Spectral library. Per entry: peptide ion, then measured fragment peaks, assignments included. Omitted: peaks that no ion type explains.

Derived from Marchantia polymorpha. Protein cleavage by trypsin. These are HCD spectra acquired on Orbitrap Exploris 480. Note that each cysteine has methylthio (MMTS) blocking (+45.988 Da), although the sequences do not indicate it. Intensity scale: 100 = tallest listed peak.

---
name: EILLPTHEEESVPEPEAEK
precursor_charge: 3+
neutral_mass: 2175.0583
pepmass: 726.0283
productMz: [215.139, 799.382, 573.286, 854.394, 243.134, 338.207, 227.102, 356.217, 400.195, 347.192, 199.107, 723.294, 427.181, 197.128, 1260.607, 298.139, 147.112, 129.102, 755.337, 199.180, 276.154, 594.253, 465.209, 805.867, 130.086, 225.123, 1372.610, 910.931, 985.484, 653.277, 845.381, 267.108, 524.236, 258.145, 702.332, 227.175, 684.319, 802.393, 1114.528, 453.198, 967.472, 555.277, 781.368, 1173.579, 396.150, 1610.723, 1278.626, 336.166, 898.454, 451.292, 445.191, 525.191, 1191.586, 239.113, 318.155, 201.087, 915.492, 901.929, 1044.541]
relInt: [100, 83, 78, 51, 46, 25, 24, 22, 19, 18, 14, 14, 14, 14, 13, 12, 11, 10, 10, 9, 9, 8, 8, 8, 7, 7, 7, 7, 7, 7, 6, 6, 6, 6, 6, 6, 5, 5, 5, 5, 5, 4, 4, 4, 4, 4, 4, 4, 3, 3, 3, 3, 3, 3, 3, 3, 3, 3, 3]
label: ["a2", "y7", "y5", "y15^2", "b2", "b3-H2O", "int PE", "b3", "y7^2", "y3", "int PT", "int PTHEEE", "int EPEA", "int VP", "b11-H2O", "int PEA", "y1", "y1-H2O", "y13^2", "int IL-CO", "y2", "int PTHEE", "int PTHE", "y14^2", "y1-NH3", "b2-H2O", "y12", "y16^2", "y9", "int PEPEAE", "y15-H2O^2", "int HE", "int PEPEA", "y2-H2O", "y6", "int IL", "y6-H2O", "b14^2", "y10", "int PEPE", "y17^2", "y5-H2O", "y7-H2O", "b10-H2O", "int HEE", "y14", "b11", "int PTH", "y8", "b4-H2O", "int EESV", "int HEEE", "b10", "int TH", "int PTH-H2O", "int EA", "b8-H2O", "y16-H2O^2", "b9-H2O"]
Confidence in the match: very high

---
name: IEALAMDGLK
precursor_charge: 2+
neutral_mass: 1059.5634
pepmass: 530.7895
productMz: [215.139, 818.443, 243.134, 634.322, 947.486, 317.218, 747.405, 314.171, 563.285, 432.245, 147.113, 129.102, 185.128, 929.476, 157.133, 130.086, 256.165, 375.133, 201.087, 304.096, 296.159, 318.111, 260.197, 203.085, 385.210, 800.429, 173.092, 286.139, 143.118, 247.075, 414.235, 175.090, 545.275, 171.113, 417.181, 616.312, 431.195, 183.076]
relInt: [100, 96, 86, 59, 44, 43, 32, 29, 27, 24, 20, 13, 12, 11, 11, 9, 8, 8, 7, 7, 6, 6, 5, 4, 4, 4, 3, 3, 2, 2, 2, 2, 2, 2, 2, 2, 2, 1]
label: ["a2", "y8", "b2", "y6", "y9", "y3", "y7", "b3", "y5", "y4", "y1", "y1-H2O", "int AL", "y9-H2O", "int AL-CO", "y1-NH3", "int ALA", "int AMDG", "int EA", "int MDG", "b3-H2O", "int AMD", "y2", "int AM", "int EALA", "y8-H2O", "int EA-CO", "int DGL", "int GL-CO", "int MD", "y4-H2O", "int AM-CO", "y5-H2O", "int GL", "int MDGL", "y6-H2O", "int LAMD", "int EA-H2O"]
Confidence in the match: very high